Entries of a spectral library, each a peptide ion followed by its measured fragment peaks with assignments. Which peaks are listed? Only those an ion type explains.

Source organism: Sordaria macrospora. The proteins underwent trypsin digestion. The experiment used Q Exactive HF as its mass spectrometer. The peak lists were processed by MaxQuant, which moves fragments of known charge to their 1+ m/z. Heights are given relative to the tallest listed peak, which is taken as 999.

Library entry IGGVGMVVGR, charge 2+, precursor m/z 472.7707
72.082	221	immonium V
86.097	999	immonium L/I
143.118	59	a2+
158.093	31	y1-NH3+
171.113	151	b2+
175.119	167	y1+
214.119	37	int GGV
228.135	220	b3+
232.141	48	y2+
288.137	31	int VGM
331.209	64	y3+
430.278	80	y4+
561.319	76	y5+
618.340	481	y6+
717.409	42	y7+
774.430	125	y8+
831.452	341	y9+
Conf.: very high

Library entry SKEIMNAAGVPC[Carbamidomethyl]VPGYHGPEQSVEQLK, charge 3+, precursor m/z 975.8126
216.135	77	b2+
258.090	75	int PC[Carbamidomethyl]
260.197	34	y2+
314.147	26	int NAAG
327.166	48	b3-H2O+
345.177	114	b3+
357.159	120	int VPC[Carbamidomethyl]
371.231	31	y3-NH3+
388.256	31	y3+
430.269	29	a4+
455.205	24	int PGYH
458.263	82	b4+
517.300	45	y4+
589.303	60	b5+
686.320	35	b6-NH3+
774.381	47	b7+
828.400	42	b8-NH3+
845.419	51	b8+
902.439	50	b9+
973.514	23	a10+
984.487	55	b10-NH3+
1001.508	276	b10+
1114.574	217	y10+
1169.080	38	y22++
1251.635	164	y11+
1258.591	27	b12+
1357.663	62	b13+
1550.754	68	y14-H2O+
1568.772	842	y14+
1667.835	64	y15+
1906.906	66	y17-H2O+
1924.925	999	y17+
2023.993	57	y18+
2081.017	192	y19+
2152.050	199	y20+
2223.089	106	y21+
2468.172	129	y23+
2581.246	30	y24+
2666.242	23	b25+
2925.435	355	precursor+
Conf.: very high